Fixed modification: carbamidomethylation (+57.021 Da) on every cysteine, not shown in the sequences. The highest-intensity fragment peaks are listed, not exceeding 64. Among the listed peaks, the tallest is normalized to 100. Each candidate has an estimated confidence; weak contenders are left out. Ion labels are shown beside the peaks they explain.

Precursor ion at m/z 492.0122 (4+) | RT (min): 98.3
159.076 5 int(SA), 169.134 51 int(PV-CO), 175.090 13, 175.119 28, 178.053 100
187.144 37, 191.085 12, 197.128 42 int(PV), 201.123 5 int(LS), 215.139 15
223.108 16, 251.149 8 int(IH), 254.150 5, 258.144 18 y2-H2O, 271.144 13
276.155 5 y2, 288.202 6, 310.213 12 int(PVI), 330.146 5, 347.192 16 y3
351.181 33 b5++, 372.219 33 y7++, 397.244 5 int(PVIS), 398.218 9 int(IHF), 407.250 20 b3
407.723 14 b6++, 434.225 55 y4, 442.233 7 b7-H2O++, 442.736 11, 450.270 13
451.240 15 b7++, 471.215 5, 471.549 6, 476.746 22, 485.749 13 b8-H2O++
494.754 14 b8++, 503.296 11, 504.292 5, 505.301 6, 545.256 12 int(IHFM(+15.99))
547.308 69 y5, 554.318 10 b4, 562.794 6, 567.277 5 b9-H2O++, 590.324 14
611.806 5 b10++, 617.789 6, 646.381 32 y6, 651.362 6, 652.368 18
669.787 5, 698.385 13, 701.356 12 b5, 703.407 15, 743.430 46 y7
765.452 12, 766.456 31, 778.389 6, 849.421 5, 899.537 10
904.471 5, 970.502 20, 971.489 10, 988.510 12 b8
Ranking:
- RIHFM(+15.99)LSSYAPVISAEK, probability 99%
Mods: oxidation on M5; Theoretical neutral mass: 1964.0190 Da; Precursor mass error: +0.4 ppm; Specificity: one end was not made by the enzyme; Order taken from the database: R1-H3, Y9-A10, E16-K17

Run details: The enzyme used for digestion was trypsin. MS/MS acquired on Q Exactive.